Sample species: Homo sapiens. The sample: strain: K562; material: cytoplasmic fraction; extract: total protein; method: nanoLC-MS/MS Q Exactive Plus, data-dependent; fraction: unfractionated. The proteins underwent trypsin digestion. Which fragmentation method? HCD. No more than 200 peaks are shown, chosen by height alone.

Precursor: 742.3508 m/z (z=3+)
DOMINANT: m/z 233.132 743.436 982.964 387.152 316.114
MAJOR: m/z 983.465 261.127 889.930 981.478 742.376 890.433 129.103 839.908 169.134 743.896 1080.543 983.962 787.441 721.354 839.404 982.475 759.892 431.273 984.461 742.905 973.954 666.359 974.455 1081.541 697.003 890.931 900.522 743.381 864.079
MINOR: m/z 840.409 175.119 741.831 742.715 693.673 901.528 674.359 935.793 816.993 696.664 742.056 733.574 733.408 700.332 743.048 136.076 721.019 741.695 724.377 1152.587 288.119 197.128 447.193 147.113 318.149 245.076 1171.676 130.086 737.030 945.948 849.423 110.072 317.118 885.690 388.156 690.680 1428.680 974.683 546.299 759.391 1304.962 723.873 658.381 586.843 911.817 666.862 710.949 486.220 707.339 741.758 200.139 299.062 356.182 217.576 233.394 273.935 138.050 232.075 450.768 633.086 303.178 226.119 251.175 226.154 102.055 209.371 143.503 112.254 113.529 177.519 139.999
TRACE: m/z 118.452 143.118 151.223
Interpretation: M(+15.99)LGETC(+57.02)ADC(+57.02)GTILLQDKQR (confidence 0.99)
Mass error: +0.9 ppm; Matched intensity: 45%; Protein match: Protein ZNRD2 (ZNRD2, O60232); Position in protein: 48-66; Organism: Homo sapiens; Precursor neutral mass: 2224.031 Da; Order taken from the database: M1-L2, G10-I12
Explained peaks: 175.12 is y1 | 303.18 is y2 | 431.27 is y3 | 546.30 is y4 | 674.36 is y5 | 787.44 is y6 | 900.52 is y7 | 450.77 is y7^2+ | 1171.68 is y10 | 666.36 is y11^2+ | 723.87 is y12^2+ | 759.39 is y13^2+ | 839.40 is y14^2+ | 889.93 is y15^2+ | 982.96 is y17^2+ | 261.13 is b2 | 318.15 is b3 | 447.19 is b4 | 945.95 is y16-17^2+ | 973.95 is y17-18^2+ | 197.13 is b2-64 | 233.13 is a2 | 721.02 is precursor-64^3+ | 232.08 is internal C(+57.02)A | 288.12 is internal GET | 102.06 is E immonium | 666.86 is y11^2+ M+1 | 724.38 is y12^2+ M+1 | 839.91 is y14^2+ M+1 | 840.41 is y14^2+ M+2 | 890.43 is y15^2+ M+1 | 890.93 is y15^2+ M+2 | 901.53 is y7 M+1 | 974.46 is y17-18^2+ M+1 | 983.47 is y17^2+ M+1 | 983.96 is y17^2+ M+2 | 984.46 is y17^2+ M+3